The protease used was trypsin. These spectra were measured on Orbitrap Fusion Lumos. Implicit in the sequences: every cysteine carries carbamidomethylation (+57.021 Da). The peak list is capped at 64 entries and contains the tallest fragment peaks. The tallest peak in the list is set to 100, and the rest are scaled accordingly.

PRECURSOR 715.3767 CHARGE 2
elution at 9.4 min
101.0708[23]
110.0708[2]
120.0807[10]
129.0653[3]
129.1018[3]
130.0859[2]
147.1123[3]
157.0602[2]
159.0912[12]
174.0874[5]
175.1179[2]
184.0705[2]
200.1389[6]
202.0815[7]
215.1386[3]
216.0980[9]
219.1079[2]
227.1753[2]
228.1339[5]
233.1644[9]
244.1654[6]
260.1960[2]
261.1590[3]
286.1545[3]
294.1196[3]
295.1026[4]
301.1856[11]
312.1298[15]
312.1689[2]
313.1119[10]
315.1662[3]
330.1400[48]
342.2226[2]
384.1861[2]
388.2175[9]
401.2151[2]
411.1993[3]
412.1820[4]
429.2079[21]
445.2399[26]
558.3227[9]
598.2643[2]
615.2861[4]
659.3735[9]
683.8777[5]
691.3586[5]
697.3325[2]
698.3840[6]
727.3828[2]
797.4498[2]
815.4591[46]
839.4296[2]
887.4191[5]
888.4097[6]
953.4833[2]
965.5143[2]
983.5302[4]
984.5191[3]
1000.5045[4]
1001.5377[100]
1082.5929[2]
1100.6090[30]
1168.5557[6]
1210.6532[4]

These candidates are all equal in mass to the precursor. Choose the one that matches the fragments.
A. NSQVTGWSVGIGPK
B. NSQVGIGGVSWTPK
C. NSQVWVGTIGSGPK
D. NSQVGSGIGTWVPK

Option C: NSQVWVGTIGSGPK. Matched b and y ions by option: 8 for A, 7 for B, 14 for C and 7 for D.

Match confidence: 99%
Matched peaks: 101.0708 (imm Q), 129.1018 (y1-H2O), 130.0859 (y1-NH3), 147.1123 (y1), 159.0912 (imm W), 174.0874 (a2), 184.0705 (b2-H2O), 200.1389 (int QV-CO), 202.0815 (b2), 215.1386 (int TI), 216.0980 (int SQ), 228.1339 (int QV), 244.1654 (y2), 286.1545 (int VW), 301.1856 (y3), 312.1298 (b3-H2O), 313.1119 (b3-NH3), 315.1662 (int SQV), 330.1400 (b3), 388.2175 (y4), 401.2151 (a4), 411.1993 (b4-H2O), 412.1820 (b4-NH3), 429.2079 (b4), 445.2399 (y5), 558.3227 (y6), 598.2643 (b5-NH3), 615.2861 (b5), 659.3735 (y7), 697.3325 (b6-NH3), 698.3840 (y8-H2O), 797.4498 (y9-H2O), 815.4591 (y9), 983.5302 (y10-H2O), 984.5191 (y10-NH3), 1001.5377 (y10), 1082.5929 (y11-H2O), 1100.6090 (y11), 1210.6532 (y12-H2O)